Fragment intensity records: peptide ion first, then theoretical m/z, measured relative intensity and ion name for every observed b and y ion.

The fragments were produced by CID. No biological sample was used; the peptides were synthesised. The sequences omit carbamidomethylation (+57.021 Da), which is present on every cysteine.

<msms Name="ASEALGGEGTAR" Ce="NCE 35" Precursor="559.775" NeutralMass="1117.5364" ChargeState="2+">
<mzs>175.119 246.156 288.119 347.204 359.156 380.701 404.225 416.220 472.240 480.741 524.257 529.262 533.268 586.283 590.289 647.311 715.326 760.395 772.347 831.432 873.395 944.432 960.474</mzs>
<intensities>2.0 5.0 5.0 4.0 10.0 1.0 18.0 1.0 33.0 6.0 3.0 13.0 7.0 3.0 27.0 100.0 10.0 23.0 2.0 9.0 4.0 2.0 1.0</intensities>
<annotation>"y1" "y2" "b3" "y3" "b4" "y8++" "y4" "y9++" "b5" "y10++" "y11++" "b6" "y5" "b7" "y6" "y7" "b8" "y8" "b9" "y9" "b10" "b11" "y10"</annotation>
</msms>

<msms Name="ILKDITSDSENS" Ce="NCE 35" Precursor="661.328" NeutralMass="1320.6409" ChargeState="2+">
<mzs>220.093 227.175 436.167 470.297 487.264 551.194 583.381 604.786 608.806 638.226 684.429 739.274 771.461 852.358 886.488 967.385 973.520 1095.480 1102.563</mzs>
<intensities>6.2 12.5 15.6 9.4 9.4 21.9 96.9 21.9 100.0 46.9 56.2 65.6 15.6 3.1 37.5 15.6 18.8 31.2 46.9</intensities>
<annotation>"y2" "b2" "y4" "b4" "b9++" "y5" "b5" "y11++" "b11++" "y6" "b6" "y7" "b7" "y8" "b8" "y9" "b9" "y10" "b10"</annotation>
</msms>

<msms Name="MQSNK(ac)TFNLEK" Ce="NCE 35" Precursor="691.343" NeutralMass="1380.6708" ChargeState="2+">
<mzs>260.106 276.155 347.138 389.239 461.181 503.282 553.769 561.793 618.290 625.822 631.287 650.351 732.334 751.398 879.403 921.504 993.446 1035.547 1106.530 1122.579 1235.573 1250.638</mzs>
<intensities>18.0 3.0 3.0 6.0 3.0 16.0 1.0 5.0 4.0 12.0 12.0 14.0 3.0 30.0 4.0 10.0 4.0 15.0 7.0 100.0 7.0 2.0</intensities>
<annotation>"b2" "y2" "b3" "y3" "b4" "y4" "b9++" "y9++" "b10++" "y10++" "b5" "y5" "b6" "y6" "b7" "y7" "b8" "y8" "b9" "y9" "b10" "y10"</annotation>
</msms>